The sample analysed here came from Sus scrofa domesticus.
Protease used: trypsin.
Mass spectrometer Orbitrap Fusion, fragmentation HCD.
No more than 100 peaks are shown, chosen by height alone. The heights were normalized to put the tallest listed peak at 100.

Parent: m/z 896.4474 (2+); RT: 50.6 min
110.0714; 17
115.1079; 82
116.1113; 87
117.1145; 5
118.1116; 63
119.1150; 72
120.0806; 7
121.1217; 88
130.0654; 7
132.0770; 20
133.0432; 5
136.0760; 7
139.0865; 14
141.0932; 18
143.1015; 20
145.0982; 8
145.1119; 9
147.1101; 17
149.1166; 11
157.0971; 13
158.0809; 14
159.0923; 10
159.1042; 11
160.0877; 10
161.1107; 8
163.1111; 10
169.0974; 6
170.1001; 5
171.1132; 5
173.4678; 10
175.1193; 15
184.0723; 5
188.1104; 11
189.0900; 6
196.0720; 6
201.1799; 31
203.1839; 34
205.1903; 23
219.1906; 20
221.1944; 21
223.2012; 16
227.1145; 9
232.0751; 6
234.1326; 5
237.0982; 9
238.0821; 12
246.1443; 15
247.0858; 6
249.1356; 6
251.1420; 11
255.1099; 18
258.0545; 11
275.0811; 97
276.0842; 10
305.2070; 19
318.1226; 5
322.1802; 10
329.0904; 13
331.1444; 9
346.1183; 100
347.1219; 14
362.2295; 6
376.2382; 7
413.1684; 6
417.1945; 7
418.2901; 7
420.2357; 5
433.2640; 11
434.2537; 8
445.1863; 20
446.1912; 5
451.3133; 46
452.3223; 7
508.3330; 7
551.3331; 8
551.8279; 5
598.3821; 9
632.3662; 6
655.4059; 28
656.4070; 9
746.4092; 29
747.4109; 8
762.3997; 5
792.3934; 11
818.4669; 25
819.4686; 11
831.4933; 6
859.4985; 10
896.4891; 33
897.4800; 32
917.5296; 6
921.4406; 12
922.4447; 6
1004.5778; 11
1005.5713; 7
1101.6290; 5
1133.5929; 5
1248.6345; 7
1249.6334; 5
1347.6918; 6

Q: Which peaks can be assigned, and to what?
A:
reporter ion 115.1079
reporter ion 116.1113
reporter ion 117.1145
reporter ion 118.1116
reporter ion 119.1150
reporter ion 121.1217
immonium C(cam) 133.0432
immonium Y 136.0760
a2 247.0858
b2-NH3 258.0545
b2 275.0811
b2 isotope 276.0842
a3 318.1226
b3-NH3 329.0904
C(cam)AV internal 331.1444
b3 346.1183
b3 isotope 347.1219
b4 445.1863
b4 isotope 446.1912
y1 451.3133
y2 598.3821
y3 655.4059
y3 isotope 656.4070
y4 818.4669
y4 isotope 819.4686
y5 917.5296
y6 1004.5778
y7 1133.5929
y8 1248.6345
y8 isotope 1249.6334
y9 1347.6918

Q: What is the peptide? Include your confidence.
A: NC(cam)AVVDESVYGFK(itraq8)
Confidence: 0.99

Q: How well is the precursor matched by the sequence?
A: We calculate m/z 896.4481, so the error is -0.7 ppm.

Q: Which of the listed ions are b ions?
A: b2, b3 and b4.